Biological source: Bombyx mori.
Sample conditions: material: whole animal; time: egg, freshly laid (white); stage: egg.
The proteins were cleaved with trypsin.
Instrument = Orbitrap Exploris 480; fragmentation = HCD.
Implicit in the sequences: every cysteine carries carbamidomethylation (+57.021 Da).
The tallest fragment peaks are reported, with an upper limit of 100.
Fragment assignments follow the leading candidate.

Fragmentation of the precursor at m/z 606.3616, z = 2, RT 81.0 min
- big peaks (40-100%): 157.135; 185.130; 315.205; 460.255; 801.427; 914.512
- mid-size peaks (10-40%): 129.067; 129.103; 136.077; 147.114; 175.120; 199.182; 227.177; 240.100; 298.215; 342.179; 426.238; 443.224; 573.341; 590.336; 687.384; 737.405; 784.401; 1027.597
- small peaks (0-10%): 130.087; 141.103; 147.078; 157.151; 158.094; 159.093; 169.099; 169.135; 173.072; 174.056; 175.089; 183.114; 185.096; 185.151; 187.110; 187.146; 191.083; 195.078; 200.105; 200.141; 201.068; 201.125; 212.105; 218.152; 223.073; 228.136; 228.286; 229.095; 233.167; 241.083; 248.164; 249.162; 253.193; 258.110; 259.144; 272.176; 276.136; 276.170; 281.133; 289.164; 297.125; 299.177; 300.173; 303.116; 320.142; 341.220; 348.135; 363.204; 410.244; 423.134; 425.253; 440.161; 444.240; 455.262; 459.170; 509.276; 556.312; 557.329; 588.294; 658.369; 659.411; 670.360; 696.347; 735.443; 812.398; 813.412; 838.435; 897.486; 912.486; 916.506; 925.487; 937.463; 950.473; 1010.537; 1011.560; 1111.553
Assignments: {"y1": 175.12, "y2": 276.17, "y3": 363.20, "y4": 460.26, "y5": 573.34, "y6": 687.38, "y7": 801.43, "y8": 914.51, "y9": 1027.60, "b2": 185.13, "b3": 298.22, "y1-NH3": 158.09, "y2-NH3": 259.14, "y4-NH3": 443.22, "y5-NH3": 556.31, "y6-NH3": 670.36, "y7-NH3": 784.40, "y8-NH3": 897.49, "b7-NH3": 735.44, "a2": 157.14, "internal-LI-CO": 199.18, "internal-IN-CO": 200.14, "internal-LI": 227.18, "internal-IN": 228.14, "internal-NN": 229.10, "internal-IIN": 341.22, "internal-INN": 342.18, "internal-IINN": 455.26}
Proposed sequence: ALIINNLPSTR
Confidence in the match: 0.99
PTMs: none | Monoisotopic mass: 1210.7034 Da | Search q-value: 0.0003 | Observed mass: 1210.709 Da | Stretches of unproven order: A1-L2